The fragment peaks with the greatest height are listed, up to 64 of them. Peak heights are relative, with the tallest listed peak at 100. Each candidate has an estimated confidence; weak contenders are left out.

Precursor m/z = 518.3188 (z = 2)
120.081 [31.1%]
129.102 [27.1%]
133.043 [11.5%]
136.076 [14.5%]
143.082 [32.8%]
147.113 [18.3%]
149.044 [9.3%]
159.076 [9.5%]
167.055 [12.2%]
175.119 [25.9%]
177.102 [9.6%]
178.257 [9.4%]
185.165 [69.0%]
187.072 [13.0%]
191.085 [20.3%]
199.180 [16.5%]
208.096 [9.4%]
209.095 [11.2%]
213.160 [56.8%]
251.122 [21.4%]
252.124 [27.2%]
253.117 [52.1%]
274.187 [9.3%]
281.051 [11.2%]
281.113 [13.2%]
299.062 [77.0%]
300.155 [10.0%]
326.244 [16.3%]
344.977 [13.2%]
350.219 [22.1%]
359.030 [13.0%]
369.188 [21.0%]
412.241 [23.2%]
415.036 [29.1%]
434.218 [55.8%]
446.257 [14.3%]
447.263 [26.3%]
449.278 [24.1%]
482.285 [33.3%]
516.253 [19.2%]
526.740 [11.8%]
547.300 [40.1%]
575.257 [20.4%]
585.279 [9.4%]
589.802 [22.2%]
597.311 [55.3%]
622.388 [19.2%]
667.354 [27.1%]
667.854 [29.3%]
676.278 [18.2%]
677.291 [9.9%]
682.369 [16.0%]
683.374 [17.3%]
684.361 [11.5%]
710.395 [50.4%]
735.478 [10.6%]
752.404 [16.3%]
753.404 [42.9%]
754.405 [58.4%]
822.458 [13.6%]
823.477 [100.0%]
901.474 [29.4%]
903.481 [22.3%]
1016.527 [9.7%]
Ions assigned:
- 175.119: y1
- 185.165: a2
- 213.160: b2
- 326.244: b3
- 412.241: y7++
- 482.285: y4
- 597.311: y5
- 710.395: y6
- 823.477: y7
Top hit: LVLLDGIHR
Posterior probability: 0.99
Formula: C47H82N14O12
Calculated mass: 1034.6237 Da
Mass error: -0.6 ppm
Matched intensity: 27%
Bonds covered: 5 of 8
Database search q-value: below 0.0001
Source protein: von Willebrand factor A domain-containing protein 8 (Vwa8, Q8CC88)
Taxon: Mus musculus

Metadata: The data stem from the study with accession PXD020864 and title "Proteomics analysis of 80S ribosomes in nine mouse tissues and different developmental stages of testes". Organism(s): Mus musculus. The sample: material: kidney; time: adult; extract: 80S ribosome (monosome) proteins. Proteins were subjected to digestion with trypsin. The mass spectrometer used was Orbitrap Fusion Lumos, with HCD as the fragmentation method.